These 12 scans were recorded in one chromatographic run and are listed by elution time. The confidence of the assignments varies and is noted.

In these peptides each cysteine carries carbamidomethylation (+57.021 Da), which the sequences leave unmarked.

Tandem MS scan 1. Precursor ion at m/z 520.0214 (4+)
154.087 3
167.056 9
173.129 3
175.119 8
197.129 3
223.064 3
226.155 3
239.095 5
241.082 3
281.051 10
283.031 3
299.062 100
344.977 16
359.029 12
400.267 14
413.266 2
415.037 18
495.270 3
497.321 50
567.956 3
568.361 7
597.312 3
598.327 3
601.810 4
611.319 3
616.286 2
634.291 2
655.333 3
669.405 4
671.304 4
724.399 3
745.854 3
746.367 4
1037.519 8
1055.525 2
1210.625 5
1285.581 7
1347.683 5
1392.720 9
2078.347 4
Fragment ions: 175.119 -> y1; 400.267 -> y3; 497.321 -> y4; 568.361 -> y5; 669.405 -> y6; 745.854 -> b15-H2O++; 173.129 -> a2
Possible sequences:
- LSSAKPRPSSAS(+79.97)SATAPPKR as its M+1 isotope, 0.20
- LSSAKPRPSSASS(+79.97)ATAPPKR as its M+1 isotope, 0.20
- LSSAKPRPSS(+79.97)ASSATAPPKR as its M+1 isotope, 0.15
- LS(+79.97)SAKPRPSSASSATAPPKR as its M+1 isotope, 0.10

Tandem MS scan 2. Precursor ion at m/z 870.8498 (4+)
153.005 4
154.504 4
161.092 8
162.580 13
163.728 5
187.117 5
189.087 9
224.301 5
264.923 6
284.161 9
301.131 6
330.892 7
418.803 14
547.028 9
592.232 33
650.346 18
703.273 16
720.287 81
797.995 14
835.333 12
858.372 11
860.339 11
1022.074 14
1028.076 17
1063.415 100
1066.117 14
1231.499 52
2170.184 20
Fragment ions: 592.232 -> y4; 720.287 -> y5; 835.333 -> y6; 1063.415 -> y8; 1231.499 -> y10; 858.372 -> y15++; 1022.074 -> y27+++; 189.087 -> b2; 703.273 -> y5-NH3; 284.161 -> b3-H2O; 161.092 -> a2
Possible sequences:
- TSIDFS(+79.97)ENHN(+0.98)GNSGHSGPSRSPAPMDQPCCR, 0.60
- TSIDFS(+79.97)EN(+0.98)HNGNSGHSGPSRSPAPMDQPCCR, 0.10
- TSIDFS(+79.97)ENHNGN(+0.98)SGHSGPSRSPAPMDQPCCR, 0.10

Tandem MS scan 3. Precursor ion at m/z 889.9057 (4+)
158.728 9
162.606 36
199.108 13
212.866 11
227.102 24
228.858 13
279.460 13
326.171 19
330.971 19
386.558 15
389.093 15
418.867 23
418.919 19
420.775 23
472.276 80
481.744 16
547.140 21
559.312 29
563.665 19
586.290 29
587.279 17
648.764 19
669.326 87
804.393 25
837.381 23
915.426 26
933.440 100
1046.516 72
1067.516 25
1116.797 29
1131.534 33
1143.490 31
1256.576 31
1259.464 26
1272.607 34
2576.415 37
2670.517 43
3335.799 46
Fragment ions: 472.276 -> y4; 559.312 -> y5; 804.393 -> y7; 933.440 -> y8; 1046.516 -> y9; 1272.607 -> y11; 1131.534 -> y21++; 586.290 -> b5; 915.426 -> y8-H2O; 669.326 -> b6-H3PO4; 199.108 -> internal PE-CO; 227.102 -> internal PE; 326.171 -> internal PLD
Possible sequences:
- N(+0.98)GERKT(+79.97)PEGSASPVQGQHGATNPELENMSPLDK, 0.90

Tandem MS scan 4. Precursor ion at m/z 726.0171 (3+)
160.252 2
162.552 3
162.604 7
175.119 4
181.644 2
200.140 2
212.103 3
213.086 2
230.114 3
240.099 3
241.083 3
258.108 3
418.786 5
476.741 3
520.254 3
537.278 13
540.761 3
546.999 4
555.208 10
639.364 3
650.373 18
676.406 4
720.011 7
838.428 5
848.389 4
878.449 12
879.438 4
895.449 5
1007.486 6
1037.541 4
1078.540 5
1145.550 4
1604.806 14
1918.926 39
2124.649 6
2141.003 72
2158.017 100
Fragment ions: 175.119 -> y1; 537.278 -> y4; 878.449 -> y7; 1007.486 -> y8; 1078.540 -> y9; 1604.806 -> y13; 838.428 -> y14++; 895.449 -> y15++; 1918.926 -> y16; 258.108 -> b2; 520.254 -> y4-NH3; 240.099 -> b2-H2O; 241.083 -> b2-NH3; 555.208 -> b5-NH3; 540.761 -> b9-H2O++; 230.114 -> a2; 720.011 -> p-H2O+++
Possible sequences:
- QEENALRQEAENNLNTFR, 0.99

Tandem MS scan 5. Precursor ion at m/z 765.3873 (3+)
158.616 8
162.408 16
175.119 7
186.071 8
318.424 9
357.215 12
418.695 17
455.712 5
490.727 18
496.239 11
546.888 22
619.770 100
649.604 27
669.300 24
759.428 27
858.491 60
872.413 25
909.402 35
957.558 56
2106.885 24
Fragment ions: 759.428 -> y7; 858.491 -> y8; 957.558 -> y9; 909.402 -> b8; 490.727 -> b9++; 619.770 -> b11++; 669.300 -> b12++; 357.215 -> y3-H2O
Possible sequences:
- DGEKNHIN(+0.98)AEEVVVGDLVEVK, 0.45
- DGEKN(+0.98)HINAEEVVVGDLVEVK, 0.40

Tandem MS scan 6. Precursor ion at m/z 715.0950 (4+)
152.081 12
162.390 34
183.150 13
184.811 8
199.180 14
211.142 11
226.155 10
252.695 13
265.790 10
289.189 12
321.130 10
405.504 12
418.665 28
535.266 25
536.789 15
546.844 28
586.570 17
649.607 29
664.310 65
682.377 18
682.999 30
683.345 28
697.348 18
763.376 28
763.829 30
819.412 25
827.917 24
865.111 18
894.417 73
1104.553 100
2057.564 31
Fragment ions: 535.266 -> y4; 664.310 -> y5; 763.376 -> y6; 894.417 -> y7; 1104.553 -> y9; 763.829 -> b12++; 827.917 -> b14-H3PO4++; 183.150 -> internal IP-CO; 211.142 -> internal IP
Possible sequences:
- RNSTVQKQES(+79.97)CQIIPLMVESCIR as its M+1 isotope, 0.35
- RNS(+79.97)TVQKQESCQIIPLMVESCIR as its M+1 isotope, 0.35
- RNST(+79.97)VQKQESCQIIPLMVESCIR as its M+1 isotope, 0.20

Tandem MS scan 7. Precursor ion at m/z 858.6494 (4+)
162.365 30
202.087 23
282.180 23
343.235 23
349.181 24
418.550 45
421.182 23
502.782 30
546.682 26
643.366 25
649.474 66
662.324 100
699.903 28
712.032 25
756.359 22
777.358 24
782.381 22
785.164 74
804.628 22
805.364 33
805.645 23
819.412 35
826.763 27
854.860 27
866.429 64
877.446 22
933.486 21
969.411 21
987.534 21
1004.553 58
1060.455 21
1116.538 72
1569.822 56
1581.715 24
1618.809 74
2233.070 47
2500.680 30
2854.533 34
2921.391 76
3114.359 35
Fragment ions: 349.181 -> y3; 343.235 -> b3; 1004.553 -> b9; 502.782 -> b9++; 643.366 -> b12++; 699.903 -> b13++; 662.324 -> y6-H3PO4; 1060.455 -> y18-H3PO4++; 987.534 -> b9-NH3; 282.180 -> internal PLA; 421.182 -> internal PGHE
Possible sequences:
- KLTPGHELQPLALIDARPCS(+79.97)RAS(+79.97)S(+79.97)LMSSR, 0.55

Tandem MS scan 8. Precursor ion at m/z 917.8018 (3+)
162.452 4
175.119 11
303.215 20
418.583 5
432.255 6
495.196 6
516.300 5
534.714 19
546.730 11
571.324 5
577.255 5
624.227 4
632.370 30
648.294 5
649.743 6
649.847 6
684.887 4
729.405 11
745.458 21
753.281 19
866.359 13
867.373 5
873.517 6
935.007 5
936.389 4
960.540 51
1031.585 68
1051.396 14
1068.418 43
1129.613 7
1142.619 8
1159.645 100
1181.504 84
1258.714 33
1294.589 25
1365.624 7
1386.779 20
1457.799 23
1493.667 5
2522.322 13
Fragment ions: 175.119 -> y1; 303.215 -> y2; 432.255 -> y3; 632.370 -> y5; 745.458 -> y6; 873.517 -> y7; 960.540 -> y8; 1031.585 -> y9; 516.300 -> y9++; 1159.645 -> y10; 1258.714 -> y11; 1386.779 -> y12; 1457.799 -> y13; 729.405 -> y13++; 2522.322 -> y22; 495.196 -> b4; 624.227 -> b5; 753.281 -> b6; 866.359 -> b7; 1068.418 -> b9; 534.714 -> b9++; 1181.504 -> b10; 1294.589 -> b11; 1365.624 -> b12; 1493.667 -> b13; 1142.619 -> y10-NH3; 571.324 -> y10-H2O++; 684.887 -> y12-H2O++; 935.007 -> y17-NH3++; 1051.396 -> b9-NH3
Possible sequences:
- N(+0.98)NHQEEISDLLAQVQASQITVEKR, 0.55
- NN(+0.98)HQEEISDLLAQVQASQITVEKR, 0.40
- NNHQ(+0.98)EEISDLLAQVQASQITVEKR, 0.05

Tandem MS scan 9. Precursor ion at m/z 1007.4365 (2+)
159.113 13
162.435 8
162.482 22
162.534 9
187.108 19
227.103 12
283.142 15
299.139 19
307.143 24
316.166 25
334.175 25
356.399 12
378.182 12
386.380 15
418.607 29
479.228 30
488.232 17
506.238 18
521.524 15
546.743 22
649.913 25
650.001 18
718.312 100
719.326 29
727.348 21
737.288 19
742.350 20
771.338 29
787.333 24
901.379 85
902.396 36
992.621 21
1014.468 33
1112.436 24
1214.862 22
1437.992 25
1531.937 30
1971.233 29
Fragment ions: 307.143 -> y2; 378.182 -> y3; 506.238 -> y4; 718.312 -> y6; 1112.436 -> y9; 187.108 -> b2; 334.175 -> b3; 787.333 -> y7-H3PO4; 901.379 -> y8-H3PO4; 1014.468 -> y9-H3PO4; 316.166 -> b3-H2O; 479.228 -> b4-H2O; 771.338 -> b6-H2O; 159.113 -> a2
Possible sequences:
- SVFYYEILNS(+79.97)PDQACK, 0.99

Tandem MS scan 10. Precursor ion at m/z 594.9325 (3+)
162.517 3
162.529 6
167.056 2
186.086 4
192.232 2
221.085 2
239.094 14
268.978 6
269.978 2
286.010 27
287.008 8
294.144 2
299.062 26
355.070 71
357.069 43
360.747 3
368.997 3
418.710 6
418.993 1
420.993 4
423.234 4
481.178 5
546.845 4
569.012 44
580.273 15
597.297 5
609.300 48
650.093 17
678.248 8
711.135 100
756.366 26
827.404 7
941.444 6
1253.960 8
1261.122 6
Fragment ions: 423.234 -> y3; 609.300 -> y5; 756.366 -> y6; 827.404 -> y7; 941.444 -> y8; 580.273 -> y10++; 597.297 -> b6-H3PO4; 678.248 -> b6-NH3
Possible sequences:
- QS(+79.97)LTNAFNAFGETFR, 0.70
- QSLT(+79.97)NAFNAFGETFR, 0.30

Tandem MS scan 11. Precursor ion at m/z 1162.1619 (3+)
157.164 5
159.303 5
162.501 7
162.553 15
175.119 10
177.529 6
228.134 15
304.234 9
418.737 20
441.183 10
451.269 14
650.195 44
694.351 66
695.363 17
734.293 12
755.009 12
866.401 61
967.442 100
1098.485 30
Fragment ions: 175.119 -> y1; 451.269 -> y3; 694.351 -> y6; 866.401 -> y8; 967.442 -> y9; 1098.485 -> y10; 228.134 -> b2
Possible sequences:
- LNVPETM(+15.99)TEVLDVS(+79.97)DEEGDDTMTGDGGEYLR as its M+1 isotope, 0.20
- LNVPET(+79.97)M(+15.99)TEVLDVSDEEGDDTMTGDGGEYLR as its M+1 isotope, 0.15
- LNVPETM(+15.99)T(+79.97)EVLDVSDEEGDDTMTGDGGEYLR as its M+1 isotope, 0.15
- LNVPETM(+15.99)TEVLDVSDEEGDDT(+79.97)MTGDGGEYLR as its M+1 isotope, 0.10

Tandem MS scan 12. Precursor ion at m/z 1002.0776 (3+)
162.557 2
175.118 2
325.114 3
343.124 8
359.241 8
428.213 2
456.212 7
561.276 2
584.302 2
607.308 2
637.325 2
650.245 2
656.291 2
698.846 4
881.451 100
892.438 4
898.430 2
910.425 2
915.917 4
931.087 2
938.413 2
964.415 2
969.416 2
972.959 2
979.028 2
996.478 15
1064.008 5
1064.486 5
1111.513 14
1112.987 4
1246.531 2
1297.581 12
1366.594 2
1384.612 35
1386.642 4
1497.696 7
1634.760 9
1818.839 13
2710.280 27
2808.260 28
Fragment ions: 175.118 -> y1; 359.241 -> y3; 637.325 -> y5; 881.451 -> y7; 996.478 -> y8; 1111.513 -> y9; 1297.581 -> y10; 1384.612 -> y11; 1497.696 -> y12; 1634.760 -> y13; 1818.839 -> y15; 1366.594 -> y11-H2O; 972.959 -> y17-H3PO4++; 1112.987 -> y19-H3PO4++; 343.124 -> b4-H3PO4; 456.212 -> b5-H3PO4; 584.302 -> b6-H3PO4; 969.416 -> p-H3PO4+++
Possible sequences:
- S(+79.97)ASDIKS(+79.97)LGS(+79.97)PSHLSWDDPFYDIAR, 0.60
- SAS(+79.97)DIKS(+79.97)LGS(+79.97)PSHLSWDDPFYDIAR, 0.30

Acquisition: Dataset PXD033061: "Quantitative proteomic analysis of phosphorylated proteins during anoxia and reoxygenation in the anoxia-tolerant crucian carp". Sample source (organism): Carassius carassius. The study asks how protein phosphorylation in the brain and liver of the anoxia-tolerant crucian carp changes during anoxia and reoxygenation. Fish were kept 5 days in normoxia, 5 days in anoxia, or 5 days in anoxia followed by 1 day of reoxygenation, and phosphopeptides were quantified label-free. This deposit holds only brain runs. The sample: material: brain; extract: phosphopeptides (TiO2 enrichment). The digesting enzyme was trypsin. Spectra from Q Exactive.